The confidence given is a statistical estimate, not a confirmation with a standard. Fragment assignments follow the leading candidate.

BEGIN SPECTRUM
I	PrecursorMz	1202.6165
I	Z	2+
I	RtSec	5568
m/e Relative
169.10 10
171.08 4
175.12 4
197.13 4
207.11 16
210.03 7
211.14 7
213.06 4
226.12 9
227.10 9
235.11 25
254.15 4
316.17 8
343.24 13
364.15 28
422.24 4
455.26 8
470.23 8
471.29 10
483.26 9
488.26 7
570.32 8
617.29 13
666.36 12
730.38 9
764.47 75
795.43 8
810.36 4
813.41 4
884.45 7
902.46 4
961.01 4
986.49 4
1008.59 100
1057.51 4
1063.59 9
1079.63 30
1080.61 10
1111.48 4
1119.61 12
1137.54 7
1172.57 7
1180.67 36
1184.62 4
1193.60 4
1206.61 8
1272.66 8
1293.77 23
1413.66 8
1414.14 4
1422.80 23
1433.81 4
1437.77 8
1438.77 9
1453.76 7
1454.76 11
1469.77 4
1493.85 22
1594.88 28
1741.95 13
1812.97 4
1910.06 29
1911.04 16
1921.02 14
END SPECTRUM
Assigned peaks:
  169.10 int. PA
  197.13 int. PV
  207.11 a2
  226.12 int. GAP
  235.11 b2
  254.15 int. PVG
  316.17 int. PAF
  343.24 y3
  364.15 b3
  422.24 int. PPVGA
  471.29 y5
  617.29 int. PAFTAE
  764.47 y8
  810.36 b7
  1008.59 y10
  1079.63 y11
  1111.48 b10
  1180.67 y12
  1193.60 prec-H2O(2+)
  1293.77 y13
  1422.80 y14
  1493.85 y15
  1594.88 y16
  1741.95 y17
  1812.97 y18
  1910.06 y19
Proposed peptide: AYEMPAFTAELTAPFPPVGAPVK - secure
Calculated mass: 2403.2185 Da
Protein: Collagen alpha-1(VIII) chain (COL8A1, P27658)
Position in protein: 612-634
Protein's organism: Homo sapiens
Precursor neutral mass: 2403.218 Da

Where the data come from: Species: Homo sapiens. Sample details: material: lung tissue; clinical group: adjacent non-malignant lung tissue; method: nanoLC-MS/MS, Q Exactive Plus, data-dependent, label-free. Fragmentation technique: HCD.